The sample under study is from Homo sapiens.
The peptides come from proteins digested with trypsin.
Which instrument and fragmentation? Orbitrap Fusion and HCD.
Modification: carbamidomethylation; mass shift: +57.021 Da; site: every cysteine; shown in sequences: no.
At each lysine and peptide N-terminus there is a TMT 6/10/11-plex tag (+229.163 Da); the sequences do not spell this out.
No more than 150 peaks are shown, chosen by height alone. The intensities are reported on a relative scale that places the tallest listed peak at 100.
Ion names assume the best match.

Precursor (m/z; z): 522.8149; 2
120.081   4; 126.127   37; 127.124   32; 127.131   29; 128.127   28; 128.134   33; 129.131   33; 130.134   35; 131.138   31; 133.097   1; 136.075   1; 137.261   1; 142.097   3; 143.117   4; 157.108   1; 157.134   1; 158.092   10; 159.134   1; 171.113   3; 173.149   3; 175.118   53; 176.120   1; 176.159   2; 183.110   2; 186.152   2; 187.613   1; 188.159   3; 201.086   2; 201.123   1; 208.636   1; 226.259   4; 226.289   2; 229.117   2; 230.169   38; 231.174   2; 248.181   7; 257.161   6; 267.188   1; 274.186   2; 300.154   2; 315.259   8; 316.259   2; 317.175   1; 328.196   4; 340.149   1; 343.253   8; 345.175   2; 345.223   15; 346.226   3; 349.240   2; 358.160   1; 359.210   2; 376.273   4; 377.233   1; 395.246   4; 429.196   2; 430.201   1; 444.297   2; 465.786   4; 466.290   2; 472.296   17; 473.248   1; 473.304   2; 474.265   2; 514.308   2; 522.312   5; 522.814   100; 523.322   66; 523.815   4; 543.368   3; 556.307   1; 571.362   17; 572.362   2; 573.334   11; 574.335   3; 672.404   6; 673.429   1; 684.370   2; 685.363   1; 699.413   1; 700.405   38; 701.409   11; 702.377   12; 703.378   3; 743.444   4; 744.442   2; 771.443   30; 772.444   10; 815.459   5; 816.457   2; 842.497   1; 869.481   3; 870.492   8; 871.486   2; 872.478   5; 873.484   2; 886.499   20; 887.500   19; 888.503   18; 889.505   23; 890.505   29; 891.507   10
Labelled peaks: 175.118 is y1 +R, 274.186 is y2 +V, 345.223 is y3 +A, 474.265 is y4 +E, 573.334 is y5 +V, 702.377 is y6 +E, 343.253 is b1 +I, 472.296 is b2 +E, 571.362 is b3 +V, 700.405 is b4 +E, 771.443 is b5 +A, 157.108 is y1-18, 158.092 is y1-17, 257.161 is y2-17, 328.196 is y3-17, 556.307 is y5-17, 684.370 is y6-18, 315.259 is a1, 444.297 is a2, 543.368 is a3, 743.444 is a5, 522.814 is prec^2, 143.117 is AV-28 internal, 171.113 is AV internal, 201.086 is EA internal, 201.123 is EV-28 internal, 229.117 is EV internal, 300.154 is VEA internal, 340.149 is EVE-18 internal, 358.160 is EVE internal, 429.196 is EVEA internal, 230.169 is cleaved tag, 126.127 is reporter, 127.124 is reporter, 127.131 is reporter, 128.127 is reporter, 128.134 is reporter, 129.131 is reporter, 130.134 is reporter, 131.138 is reporter, 176.120 is y1+i, 231.174 is cleaved tag+i, 346.226 is y3+i, 430.201 is EVEA internal+i, 473.304 is b2+i, 572.362 is b3+i, 574.335 is y5+i, 701.409 is b4+i, 703.378 is y6+i, 744.442 is a5+i, 772.444 is b5+i
Call: IEVEAVR
Match probability: 0.99
Molecular formula: C43[13C]4H82N11[15N]O14; Error: -2.4 ppm; Cleavages seen: 6 of 6; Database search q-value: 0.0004; Source protein: Sickle tail protein homolog (KIAA1217, Q5T5P2); Position in protein: 785-791; Order not fixed by the main ion series: none